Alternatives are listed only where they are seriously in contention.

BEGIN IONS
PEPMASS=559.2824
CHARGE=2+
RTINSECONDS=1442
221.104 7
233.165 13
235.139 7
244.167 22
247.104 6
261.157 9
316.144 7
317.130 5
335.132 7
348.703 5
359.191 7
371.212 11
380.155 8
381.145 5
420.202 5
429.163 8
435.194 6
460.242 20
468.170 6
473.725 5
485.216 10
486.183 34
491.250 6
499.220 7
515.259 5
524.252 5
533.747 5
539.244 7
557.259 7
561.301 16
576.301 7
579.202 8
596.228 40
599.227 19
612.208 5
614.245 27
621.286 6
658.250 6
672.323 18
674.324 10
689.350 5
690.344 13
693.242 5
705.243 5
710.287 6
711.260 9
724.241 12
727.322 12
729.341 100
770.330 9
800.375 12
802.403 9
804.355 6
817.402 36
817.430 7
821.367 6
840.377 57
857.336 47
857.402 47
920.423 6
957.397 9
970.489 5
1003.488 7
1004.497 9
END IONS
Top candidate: FLQGPDTDPK, 0.99
Mods: none
Formula: C50H76N12O17
Theoretical neutral mass: 1116.5451 Da
Mass error: +4.6 ppm
Matched intensity: 39%
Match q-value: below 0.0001
Source protein: Photosensory histidine protein kinase LovK (lovK, A0A0H3C379)
Taxon: Caulobacter vibrioides
Precursor neutral mass: 1116.550 Da
Residues the ladder does not order: P5-D6, P9-K10
Assignments: 244.167 is y2, 359.191 is y3, 460.242 is y4, 672.323 is y6, 729.341 is y7, 857.402 is y8, 970.489 is y9, 261.157 is b2, 557.259 is y5-H2O, 840.377 is y8-NH3, 420.202 is y8-H2O++, 371.212 is b3-H2O, 233.165 is a2, 429.163 is internal PDTD

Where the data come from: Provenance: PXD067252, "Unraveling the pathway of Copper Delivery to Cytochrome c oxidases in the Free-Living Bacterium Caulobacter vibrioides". Derived from Caulobacter vibrioides NA1000. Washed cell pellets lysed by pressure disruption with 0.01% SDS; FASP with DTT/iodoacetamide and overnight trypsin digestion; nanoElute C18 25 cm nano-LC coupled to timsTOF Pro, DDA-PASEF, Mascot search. Sample conditions: strain: NA1000; material: whole cells. Digestion: trypsin. These spectra were measured on timsTOF Pro.